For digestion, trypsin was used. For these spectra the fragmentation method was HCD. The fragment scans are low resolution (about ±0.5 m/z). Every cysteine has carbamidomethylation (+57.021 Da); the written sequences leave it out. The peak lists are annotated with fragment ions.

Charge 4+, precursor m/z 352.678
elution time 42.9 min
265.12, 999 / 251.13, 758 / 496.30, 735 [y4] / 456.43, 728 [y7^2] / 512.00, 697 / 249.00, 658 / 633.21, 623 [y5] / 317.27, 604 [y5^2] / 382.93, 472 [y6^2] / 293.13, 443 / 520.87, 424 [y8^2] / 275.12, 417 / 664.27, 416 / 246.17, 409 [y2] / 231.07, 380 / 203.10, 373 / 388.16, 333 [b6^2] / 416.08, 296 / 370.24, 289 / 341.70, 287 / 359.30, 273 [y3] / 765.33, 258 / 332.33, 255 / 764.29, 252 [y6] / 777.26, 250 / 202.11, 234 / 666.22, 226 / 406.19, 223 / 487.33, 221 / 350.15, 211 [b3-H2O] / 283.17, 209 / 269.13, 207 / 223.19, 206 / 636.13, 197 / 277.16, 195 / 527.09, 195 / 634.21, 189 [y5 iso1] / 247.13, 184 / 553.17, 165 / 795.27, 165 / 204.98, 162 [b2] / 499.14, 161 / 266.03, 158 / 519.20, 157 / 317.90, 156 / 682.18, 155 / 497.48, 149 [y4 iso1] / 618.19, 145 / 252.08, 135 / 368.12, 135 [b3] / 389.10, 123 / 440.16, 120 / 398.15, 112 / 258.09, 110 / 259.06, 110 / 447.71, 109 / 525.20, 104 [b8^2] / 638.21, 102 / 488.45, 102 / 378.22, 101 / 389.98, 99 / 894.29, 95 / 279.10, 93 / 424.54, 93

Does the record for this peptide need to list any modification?
No.

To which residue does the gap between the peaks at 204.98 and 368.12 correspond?
Gap 163.14: tyrosine (Y), residue mass 163.06.

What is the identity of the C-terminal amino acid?
Lysine, written K.

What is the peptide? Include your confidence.
GFYEFMHHLVK
Estimated confidence: 99%

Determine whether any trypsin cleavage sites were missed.
Zero.

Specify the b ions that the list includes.
b2, b3, b6 and b8.